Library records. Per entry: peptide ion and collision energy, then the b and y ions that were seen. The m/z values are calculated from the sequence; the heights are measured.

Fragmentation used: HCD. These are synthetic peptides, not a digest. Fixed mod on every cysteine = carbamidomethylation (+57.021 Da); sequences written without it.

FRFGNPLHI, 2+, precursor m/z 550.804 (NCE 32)
132.1019  2% y(1)
269.1608  63% y(2)
304.1768  2% b(2)
311.6584  4% b(5)^2
360.1848  25% b(6)^2
416.7269  3% b(7)^2
479.2976  4% y(4)
485.2563  13% b(8)^2
622.3096  54% b(5)
719.3624  6% b(6)
797.4304  3% y(7)
832.4464  100% b(7)
969.5054  3% b(8)

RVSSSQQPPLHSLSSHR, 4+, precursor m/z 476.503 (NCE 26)
175.1190  4% y(1)
323.1694  5% b(6)^2
343.2088  2% b(3)
377.5403  13% y(10)^3
387.1987  3% b(7)^2
420.2266  4% y(11)^3
430.2408  9% b(4)
468.7541  2% y(8)^2
486.2419  4% y(4)
517.2729  27% b(5)
517.2805  27% y(9)^2
565.8069  100% y(10)^2
599.3260  3% y(5)
629.8362  13% y(11)^2
645.3315  19% b(6)
686.3580  5% y(6)
773.3900  5% b(7)
1033.5537  2% y(9)

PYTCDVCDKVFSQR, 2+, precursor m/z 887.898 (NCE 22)
261.1234  10% b(2)
390.2096  8% y(3)
537.2780  14% y(4)
636.3464  12% y(5)
637.2286  25% b(5)
707.3161  8% y(11)^2
736.2971  8% b(6)
757.8400  100% y(12)^2
839.3716  27% y(13)^2
1011.3547  14% b(8)
1039.4989  26% y(8)
1138.5674  30% y(9)
1238.5181  12% b(10)
1413.6250  10% y(11)

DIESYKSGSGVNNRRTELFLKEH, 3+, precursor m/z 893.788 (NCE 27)
156.0768  100% y(1)
229.1183  18% b(2)
285.1194  25% y(2)
358.1609  13% b(3)
413.2143  5% y(3)
445.1929  7% b(4)
823.3832  7% b(7)
928.9899  18% y(16)^2
947.4561  6% b(17)^2
972.5059  38% y(17)^2
1036.5535  31% y(18)^2
1118.0851  15% y(19)^2
1134.0743  14% b(20)^2
1161.6011  18% y(20)^2
1198.1218  37% b(21)^2
1226.1224  20% y(21)^2
1262.6432  59% b(22)^2